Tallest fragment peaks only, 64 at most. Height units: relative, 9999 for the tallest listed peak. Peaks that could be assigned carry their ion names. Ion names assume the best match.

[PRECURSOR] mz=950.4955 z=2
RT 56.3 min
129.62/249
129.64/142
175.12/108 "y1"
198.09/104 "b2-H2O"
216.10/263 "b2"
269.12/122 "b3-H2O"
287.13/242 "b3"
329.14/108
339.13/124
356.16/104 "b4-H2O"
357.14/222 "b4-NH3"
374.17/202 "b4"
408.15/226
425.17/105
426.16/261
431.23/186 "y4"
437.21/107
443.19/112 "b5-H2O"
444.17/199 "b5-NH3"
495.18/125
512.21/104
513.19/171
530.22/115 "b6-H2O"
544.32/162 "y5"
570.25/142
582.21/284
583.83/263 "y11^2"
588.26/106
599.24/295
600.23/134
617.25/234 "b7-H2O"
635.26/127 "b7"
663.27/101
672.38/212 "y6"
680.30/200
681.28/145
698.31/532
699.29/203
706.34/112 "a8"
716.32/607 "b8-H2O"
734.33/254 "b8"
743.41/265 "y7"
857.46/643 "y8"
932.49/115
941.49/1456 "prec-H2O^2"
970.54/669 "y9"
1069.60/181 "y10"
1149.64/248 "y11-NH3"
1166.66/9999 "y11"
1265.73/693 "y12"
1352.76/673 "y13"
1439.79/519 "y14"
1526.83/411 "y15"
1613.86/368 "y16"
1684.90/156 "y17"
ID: QSASSSSVPVLNAQLNAAR
How sure: near certain, 99%
Runners-up: none close
PTMs: none | Mass error: -2.4 ppm | Explained intensity: 84% | Bond coverage: 15 of 18 | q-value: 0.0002 | Source protein: RNA helicase (FGENESH: predicted gene_1.663, A0A0K3C877) | Taxon: Rhodotorula toruloides | Stretches of unproven order: Q1-S2, N16-A18

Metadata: The study's record names Yarrowia lipolytica and Rhodotorula toruloides. Sample details: strain: IFO0880; material: cells; method: label-free data-dependent acquisition, Orbitrap Fusion Lumos. Protease used: trypsin. MS2 fragmentation method: HCD.